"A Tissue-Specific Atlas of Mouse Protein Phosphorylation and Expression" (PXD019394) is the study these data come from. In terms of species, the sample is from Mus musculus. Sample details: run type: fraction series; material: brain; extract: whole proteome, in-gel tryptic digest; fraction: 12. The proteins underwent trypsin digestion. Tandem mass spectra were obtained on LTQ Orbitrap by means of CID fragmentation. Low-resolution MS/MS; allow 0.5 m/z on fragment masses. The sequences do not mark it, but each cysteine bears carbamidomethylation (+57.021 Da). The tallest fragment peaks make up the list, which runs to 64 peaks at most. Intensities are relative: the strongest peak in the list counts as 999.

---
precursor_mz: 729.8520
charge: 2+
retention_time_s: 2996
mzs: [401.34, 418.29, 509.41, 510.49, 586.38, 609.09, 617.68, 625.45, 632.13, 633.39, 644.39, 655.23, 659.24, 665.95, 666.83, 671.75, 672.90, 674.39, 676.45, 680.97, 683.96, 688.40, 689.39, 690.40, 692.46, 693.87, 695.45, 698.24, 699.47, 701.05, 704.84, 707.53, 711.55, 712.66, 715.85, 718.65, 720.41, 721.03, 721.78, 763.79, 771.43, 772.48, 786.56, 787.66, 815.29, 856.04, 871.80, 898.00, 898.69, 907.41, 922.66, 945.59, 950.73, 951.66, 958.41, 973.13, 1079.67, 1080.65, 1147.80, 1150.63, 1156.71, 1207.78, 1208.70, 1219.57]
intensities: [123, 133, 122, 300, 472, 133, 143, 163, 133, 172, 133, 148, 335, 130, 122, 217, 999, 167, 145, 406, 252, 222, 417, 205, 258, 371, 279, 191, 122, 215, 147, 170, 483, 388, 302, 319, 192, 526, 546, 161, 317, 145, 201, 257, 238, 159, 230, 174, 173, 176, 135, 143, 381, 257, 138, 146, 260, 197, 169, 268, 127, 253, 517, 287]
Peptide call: GGHGAEYVAEALER
Probability correct: 99%
Modifications: none
Elemental formula: C62H95N19O22
Monoisotopic mass: 1457.6899 Da
Intensity explained: 31%
Organism: Mus musculus
Neutral mass: 1457.689 Da
Peak labels:
- b6, 509.41
- y5, 617.68
- y12++, 672.90
- y6, 688.40
- precursor-H2O++, 721.03
- precursor-NH3++, 721.78
- b8, 771.43
- b8 13C, 772.48
- y7, 787.66
- y8, 950.73
- y8 13C, 951.66
- y9, 1079.67
- y9 13C, 1080.65
- y10, 1150.63
- y11, 1207.78